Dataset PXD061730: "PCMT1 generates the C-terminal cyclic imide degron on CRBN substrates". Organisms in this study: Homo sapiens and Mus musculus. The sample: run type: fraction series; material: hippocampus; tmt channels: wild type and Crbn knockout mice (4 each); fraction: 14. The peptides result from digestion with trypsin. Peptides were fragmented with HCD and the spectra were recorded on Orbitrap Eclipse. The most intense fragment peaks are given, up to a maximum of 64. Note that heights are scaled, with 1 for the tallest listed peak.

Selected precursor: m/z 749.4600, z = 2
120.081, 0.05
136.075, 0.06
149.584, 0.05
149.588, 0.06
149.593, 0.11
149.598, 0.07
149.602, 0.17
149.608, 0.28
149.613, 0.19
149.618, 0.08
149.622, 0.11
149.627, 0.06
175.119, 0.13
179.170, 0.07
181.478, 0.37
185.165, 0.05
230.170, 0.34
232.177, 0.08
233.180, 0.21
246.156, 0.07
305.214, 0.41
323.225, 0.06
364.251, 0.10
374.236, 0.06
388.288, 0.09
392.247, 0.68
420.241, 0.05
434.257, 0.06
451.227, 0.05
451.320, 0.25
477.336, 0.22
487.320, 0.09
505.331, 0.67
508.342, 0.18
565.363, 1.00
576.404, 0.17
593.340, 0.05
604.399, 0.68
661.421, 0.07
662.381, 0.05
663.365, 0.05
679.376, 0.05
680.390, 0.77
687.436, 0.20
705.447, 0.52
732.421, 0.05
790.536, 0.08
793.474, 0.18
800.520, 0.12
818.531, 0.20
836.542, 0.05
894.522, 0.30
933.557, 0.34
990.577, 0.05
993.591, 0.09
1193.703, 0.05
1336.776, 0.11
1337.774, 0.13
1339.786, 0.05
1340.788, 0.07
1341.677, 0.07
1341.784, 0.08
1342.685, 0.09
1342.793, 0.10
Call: (tmtpro)-SLVTLDGGK(tmtpro), probable; (tmtpro)-SIVTLDGGK(tmtpro), outside chance
Modified residues: a TMTpro tag on the N-terminus and a TMTpro tag on K9; Molecular formula: C54[13C]14H118N12[15N]4O20; Precursor mass error: -0.3 ppm; Share of listed intensity explained: 65%; Bond coverage: 8 of 8; Observed mass: 1496.905 Da; Residues the ladder does not order: none
Annotation under the best match: {"intact tag": 305.214, "a1": 364.251, "b1": 392.247, "y1": 451.320, "a2": 477.336, "b2-18": 487.320, "b2": 505.331, "y2": 508.342, "y3": 565.363, "a3": 576.404, "b3": 604.399, "y4-18": 662.381, "y4-17": 663.365, "y4": 680.390, "b4-18": 687.436, "b4": 705.447, "a5": 790.536, "y5": 793.474, "b5-18": 800.520, "b5": 818.531, "y6": 894.522, "b6": 933.557, "b7": 990.577, "y7": 993.591}